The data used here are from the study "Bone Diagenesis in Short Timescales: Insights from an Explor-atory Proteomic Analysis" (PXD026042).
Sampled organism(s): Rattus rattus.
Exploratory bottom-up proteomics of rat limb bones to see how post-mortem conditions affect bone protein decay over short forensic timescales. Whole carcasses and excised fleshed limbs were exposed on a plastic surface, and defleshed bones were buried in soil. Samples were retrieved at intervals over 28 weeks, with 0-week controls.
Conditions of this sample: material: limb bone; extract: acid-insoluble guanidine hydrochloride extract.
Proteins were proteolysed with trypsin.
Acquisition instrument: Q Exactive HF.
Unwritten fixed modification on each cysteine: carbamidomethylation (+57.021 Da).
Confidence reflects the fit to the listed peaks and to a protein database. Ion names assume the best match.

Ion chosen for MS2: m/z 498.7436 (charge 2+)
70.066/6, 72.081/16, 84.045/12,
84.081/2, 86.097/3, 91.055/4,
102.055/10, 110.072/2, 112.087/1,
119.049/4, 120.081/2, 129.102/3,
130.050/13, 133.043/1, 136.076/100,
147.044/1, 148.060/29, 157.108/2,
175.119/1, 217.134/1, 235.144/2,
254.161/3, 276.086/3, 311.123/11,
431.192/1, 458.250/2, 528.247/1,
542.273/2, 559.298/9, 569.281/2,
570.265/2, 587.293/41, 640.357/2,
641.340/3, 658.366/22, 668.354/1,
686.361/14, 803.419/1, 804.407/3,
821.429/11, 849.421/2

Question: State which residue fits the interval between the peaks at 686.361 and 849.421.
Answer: That is a gap of 163.060, so it matches tyrosine (Y) (residue mass 163.063).

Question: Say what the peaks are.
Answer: y1 148.060, y2 311.123, b2 254.161, b4 458.250, b5 587.293, b6 686.361, b7 849.421, y1-H2O 130.050, b5-H2O 569.281, b5-NH3 570.265, b6-H2O 668.354, a5 559.298, a6 658.366, a7 821.429, internal PFGE 431.192, P immonium 70.066, V immonium 72.081, E-H2O immonium 84.045, E immonium 102.055, R-NH3 immonium 112.087, F immonium 120.081, Y immonium 136.076

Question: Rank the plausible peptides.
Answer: {"RPFGEVYE": "confident, 99%"}